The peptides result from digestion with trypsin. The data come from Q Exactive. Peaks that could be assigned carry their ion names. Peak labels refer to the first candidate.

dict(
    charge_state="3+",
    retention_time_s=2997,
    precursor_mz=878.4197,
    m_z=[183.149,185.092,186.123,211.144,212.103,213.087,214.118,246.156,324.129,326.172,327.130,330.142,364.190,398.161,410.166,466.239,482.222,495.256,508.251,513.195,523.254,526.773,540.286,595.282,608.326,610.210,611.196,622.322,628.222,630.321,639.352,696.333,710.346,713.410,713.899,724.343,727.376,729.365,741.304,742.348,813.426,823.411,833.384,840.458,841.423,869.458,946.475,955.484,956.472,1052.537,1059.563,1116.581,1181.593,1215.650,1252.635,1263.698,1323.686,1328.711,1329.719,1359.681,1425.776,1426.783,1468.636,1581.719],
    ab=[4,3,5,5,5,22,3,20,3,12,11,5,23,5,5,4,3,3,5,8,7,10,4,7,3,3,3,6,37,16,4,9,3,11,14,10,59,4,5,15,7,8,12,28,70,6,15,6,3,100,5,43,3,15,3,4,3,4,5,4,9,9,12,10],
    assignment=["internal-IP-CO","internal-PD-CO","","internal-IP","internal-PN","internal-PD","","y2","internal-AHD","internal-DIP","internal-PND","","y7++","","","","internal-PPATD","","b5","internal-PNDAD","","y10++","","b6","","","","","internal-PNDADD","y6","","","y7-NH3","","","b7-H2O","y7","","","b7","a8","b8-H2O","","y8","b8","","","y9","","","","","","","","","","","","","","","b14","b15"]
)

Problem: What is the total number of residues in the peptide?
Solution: 25 amino acid residues.

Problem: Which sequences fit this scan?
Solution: LAHDASFVPNDADDIPDLPPATDAR (confidence 99%)

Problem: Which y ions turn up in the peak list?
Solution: y2, y6, y7, y8, y9 and y10.

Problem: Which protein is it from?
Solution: RNA helicase (deaD, Q0RTL3), residues 482 to 506.